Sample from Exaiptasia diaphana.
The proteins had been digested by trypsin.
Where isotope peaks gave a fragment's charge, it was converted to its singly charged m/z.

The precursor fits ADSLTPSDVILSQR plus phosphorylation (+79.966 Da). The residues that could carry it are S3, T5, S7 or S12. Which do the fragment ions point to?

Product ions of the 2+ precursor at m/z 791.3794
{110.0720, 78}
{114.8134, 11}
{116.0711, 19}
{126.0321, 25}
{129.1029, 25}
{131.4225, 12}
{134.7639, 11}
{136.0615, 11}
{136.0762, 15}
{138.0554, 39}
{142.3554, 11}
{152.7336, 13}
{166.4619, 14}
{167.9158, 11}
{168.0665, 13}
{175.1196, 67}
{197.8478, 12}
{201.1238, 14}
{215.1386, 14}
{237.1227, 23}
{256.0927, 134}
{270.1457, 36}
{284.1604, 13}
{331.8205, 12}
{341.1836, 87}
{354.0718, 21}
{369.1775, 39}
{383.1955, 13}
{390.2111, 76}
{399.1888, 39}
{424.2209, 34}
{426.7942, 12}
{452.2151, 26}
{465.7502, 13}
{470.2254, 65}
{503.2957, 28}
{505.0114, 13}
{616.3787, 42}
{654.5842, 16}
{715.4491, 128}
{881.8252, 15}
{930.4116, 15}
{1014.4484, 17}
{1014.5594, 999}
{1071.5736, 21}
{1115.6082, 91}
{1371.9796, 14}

Looking at b3+ at 354.0718 and y10+ at 1115.6082, the match is with S3, not with T5. The ion evidence from b3+ at 354.0718, y9+ at 1014.5594 and y10+ at 1115.6082 matches a modified S3 and not a modification on S7. The ion evidence from y6+ at 715.4491, y9+ at 1014.5594 and y10+ at 1115.6082 matches a modified S3 and not a modification on S12. S3 carries the modification: ADS(+79.97)LTPSDVILSQR.

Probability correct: 0.99
Peaks accounted for: 175.1196: y1+ | 201.1238: int. LS | 215.1386: int. LT | 256.0927: b3-H3PO4+ | 354.0718: b3+ | 369.1775: b4-H3PO4+ | 390.2111: y3+ | 399.1888: int. PSDV | 470.2254: b5-H3PO4+ | 503.2957: y4+ | 616.3787: y5+ | 715.4491: y6+ | 1014.5594: y9+ | 1115.6082: y10+